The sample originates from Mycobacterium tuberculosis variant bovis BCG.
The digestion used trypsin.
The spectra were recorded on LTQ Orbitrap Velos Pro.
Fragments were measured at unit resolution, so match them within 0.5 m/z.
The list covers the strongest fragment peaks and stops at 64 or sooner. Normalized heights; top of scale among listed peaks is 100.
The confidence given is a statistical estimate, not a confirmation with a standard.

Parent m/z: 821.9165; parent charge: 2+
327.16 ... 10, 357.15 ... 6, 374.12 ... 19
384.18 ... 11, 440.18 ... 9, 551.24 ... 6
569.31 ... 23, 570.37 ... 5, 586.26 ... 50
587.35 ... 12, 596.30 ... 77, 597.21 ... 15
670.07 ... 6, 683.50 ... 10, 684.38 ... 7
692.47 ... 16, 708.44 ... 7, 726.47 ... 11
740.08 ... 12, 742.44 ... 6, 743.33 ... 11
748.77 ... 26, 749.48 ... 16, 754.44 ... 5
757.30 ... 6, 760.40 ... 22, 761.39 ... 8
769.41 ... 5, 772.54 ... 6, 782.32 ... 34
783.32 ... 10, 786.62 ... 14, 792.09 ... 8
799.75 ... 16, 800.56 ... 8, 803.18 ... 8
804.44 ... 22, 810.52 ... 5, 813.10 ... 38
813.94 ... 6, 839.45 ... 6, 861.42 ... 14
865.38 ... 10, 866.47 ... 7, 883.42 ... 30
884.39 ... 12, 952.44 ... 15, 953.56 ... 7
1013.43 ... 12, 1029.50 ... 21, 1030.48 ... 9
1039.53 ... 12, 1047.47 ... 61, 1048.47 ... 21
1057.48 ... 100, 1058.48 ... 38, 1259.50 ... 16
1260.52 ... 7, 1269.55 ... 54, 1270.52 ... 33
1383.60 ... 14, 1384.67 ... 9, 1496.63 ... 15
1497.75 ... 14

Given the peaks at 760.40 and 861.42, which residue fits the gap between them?
For a gap of 101.02, the match is threonine (T), with residue mass 101.05.

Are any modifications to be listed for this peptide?
Yes. What should be reported: propionamide on C10.

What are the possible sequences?
#1 VGARPDSVTC(+71.04)PDNLK - 90%

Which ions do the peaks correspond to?
mz,ion
374.12,y3
586.26,y5
760.40,y6
861.42,y7
1047.47,y9
1259.50,y11
708.44,y12++
772.54,y14++
384.18,b4
596.30,b6
782.32,b8
883.42,b9
1057.48,b10
1269.55,b12
1383.60,b13
692.47,b13++
1496.63,b14
357.15,y3-NH3
742.44,y6-H2O
743.33,y6-NH3
865.38,b9-H2O
1039.53,b10-H2O
754.44,a8
1029.50,y9-H2O or a10
813.10,precursor-H2O++
587.35,y5 iso1
597.21,b6 iso1
761.39,y6 iso1
783.32,b8 iso1
884.39,b9 iso1
1048.47,y9 iso1
1058.48,b10 iso1
1260.52,y11 iso1
1270.52,b12 iso1
1384.67,b13 iso1
1497.75,b14 iso1

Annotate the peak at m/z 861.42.
The signal at m/z 861.42 corresponds to y7, namely the last 7 residues (TCPDNLK), charge 1+.

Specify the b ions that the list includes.
b4, b6, b8, b9, b10, b12, b13 and b14.